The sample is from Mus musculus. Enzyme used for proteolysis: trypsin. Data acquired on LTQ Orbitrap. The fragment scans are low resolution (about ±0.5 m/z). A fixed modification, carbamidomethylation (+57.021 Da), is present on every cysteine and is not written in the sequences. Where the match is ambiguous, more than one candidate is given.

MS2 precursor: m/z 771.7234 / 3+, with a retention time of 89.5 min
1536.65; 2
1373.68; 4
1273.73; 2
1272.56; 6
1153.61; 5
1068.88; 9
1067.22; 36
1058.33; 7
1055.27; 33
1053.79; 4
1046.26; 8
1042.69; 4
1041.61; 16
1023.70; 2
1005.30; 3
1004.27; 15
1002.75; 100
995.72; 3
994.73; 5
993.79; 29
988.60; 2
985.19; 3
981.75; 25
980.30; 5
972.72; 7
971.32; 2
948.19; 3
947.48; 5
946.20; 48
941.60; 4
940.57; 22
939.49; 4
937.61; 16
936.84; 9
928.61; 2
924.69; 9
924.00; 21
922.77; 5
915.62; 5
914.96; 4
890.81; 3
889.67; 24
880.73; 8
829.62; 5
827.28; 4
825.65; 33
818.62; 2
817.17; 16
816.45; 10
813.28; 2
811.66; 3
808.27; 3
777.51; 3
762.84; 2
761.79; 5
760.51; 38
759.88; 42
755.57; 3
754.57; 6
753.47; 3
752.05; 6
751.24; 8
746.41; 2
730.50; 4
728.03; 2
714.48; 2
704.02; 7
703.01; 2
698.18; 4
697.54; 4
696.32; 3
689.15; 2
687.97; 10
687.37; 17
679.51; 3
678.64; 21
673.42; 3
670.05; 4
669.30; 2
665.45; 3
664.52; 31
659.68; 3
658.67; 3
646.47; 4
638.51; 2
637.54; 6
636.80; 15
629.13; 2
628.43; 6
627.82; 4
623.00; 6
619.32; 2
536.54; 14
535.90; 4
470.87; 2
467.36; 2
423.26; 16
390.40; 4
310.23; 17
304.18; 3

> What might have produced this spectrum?
GFFDPNTHENLTYLQLLER(+6.02) (99%)

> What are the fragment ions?
m/z 310.23: y2
m/z 423.26: y3
m/z 467.36: b4
m/z 536.54: y4
m/z 636.80: b11++
m/z 646.47: y5-H2O
m/z 664.52: y5
m/z 665.45: y5 13C
m/z 678.64: b12-H2O++
m/z 687.37: b12++
m/z 759.88: b13-H2O++
m/z 777.51: y6
m/z 816.45: b14-H2O++
m/z 818.62: y13++
m/z 825.65: b14++
m/z 889.67: b15++
m/z 924.00: y15++
m/z 940.57: y7
m/z 941.60: y7 13C
m/z 946.20: b16++
m/z 981.75: y16++
m/z 993.79: b17-H2O++
m/z 1002.75: b17++
m/z 1041.61: y8
m/z 1042.69: y8 13C
m/z 1046.26: y17-H2O++
m/z 1055.27: y17++
m/z 1067.22: b18++
m/z 1272.56: b11
m/z 1273.73: b11 13C
m/z 1373.68: b12
m/z 1536.65: b13

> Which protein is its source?
Plectin (Plec, Q9QXS1), residues 2996 to 3014; number of other genes with the same peptide: 1.

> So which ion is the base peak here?
At m/z 1002.75 the ion is b17++, which denotes the first 17 residues (GFFDPNTHENLTYLQLL), charge 2+.

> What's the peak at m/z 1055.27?
The ion y17++ accounts for m/z 1055.27: the last 17 residues (FDPNTHENLTYLQLLER), charge 2+.